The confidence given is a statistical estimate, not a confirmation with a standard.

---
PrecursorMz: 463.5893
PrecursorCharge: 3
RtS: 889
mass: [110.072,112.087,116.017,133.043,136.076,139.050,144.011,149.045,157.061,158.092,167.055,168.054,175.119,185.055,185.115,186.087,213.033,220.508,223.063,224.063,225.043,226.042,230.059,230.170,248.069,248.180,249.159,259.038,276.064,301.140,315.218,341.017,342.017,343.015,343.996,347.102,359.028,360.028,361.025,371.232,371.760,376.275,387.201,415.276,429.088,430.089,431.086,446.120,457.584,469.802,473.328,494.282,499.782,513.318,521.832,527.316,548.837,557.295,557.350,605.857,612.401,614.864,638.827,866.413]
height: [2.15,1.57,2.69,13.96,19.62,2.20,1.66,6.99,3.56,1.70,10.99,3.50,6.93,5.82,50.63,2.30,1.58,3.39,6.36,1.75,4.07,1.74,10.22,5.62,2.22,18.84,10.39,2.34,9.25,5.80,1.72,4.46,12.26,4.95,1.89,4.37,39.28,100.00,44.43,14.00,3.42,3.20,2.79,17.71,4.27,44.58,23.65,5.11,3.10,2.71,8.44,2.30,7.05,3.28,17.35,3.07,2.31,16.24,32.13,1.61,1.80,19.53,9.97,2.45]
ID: C[Carbamidomethyl]DANVSIRPK[TMT6plex] (confidence 0.99)
Error: +1.1 ppm
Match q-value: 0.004
Protein match: Aspartyl/glutamyl-tRNA(Asn/Gln) amidotransferase subunit B (gatB, A0A6P1ZJX9)
Precursor neutral mass: 1387.746 Da
Labelled peaks:
- 112.087: immonium R-NH3
- 133.043: a1
- 230.170: cleaved tag
- 248.069: a2
- 276.064: b2
- 315.218: y3 2+
- 347.102: b3
- 371.760: y4 2+
- 376.275: y1
- 415.276: y5 2+
- 457.584: precursor-H2O 3+
- 473.328: y2
- 513.318: y7-NH3 2+
- 521.832: y7 2+
- 548.837: y8-NH3 2+
- 557.350: y8 2+
- 605.857: y9-H2O 2+
- 612.401: y3-NH3
- 614.864: y9 2+

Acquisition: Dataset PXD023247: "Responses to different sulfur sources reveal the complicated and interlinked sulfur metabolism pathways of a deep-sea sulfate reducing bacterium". The biological material was derived from Oceanidesulfovibrio marinus. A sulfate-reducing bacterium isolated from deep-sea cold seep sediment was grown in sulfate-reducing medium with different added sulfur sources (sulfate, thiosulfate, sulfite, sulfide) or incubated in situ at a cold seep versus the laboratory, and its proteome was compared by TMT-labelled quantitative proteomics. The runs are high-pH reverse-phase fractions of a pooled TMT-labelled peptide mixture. Sample conditions: run type: fraction series; strain: CS1; material: cells. Digestion: trypsin. Run on Q Exactive Plus, fragmented with HCD.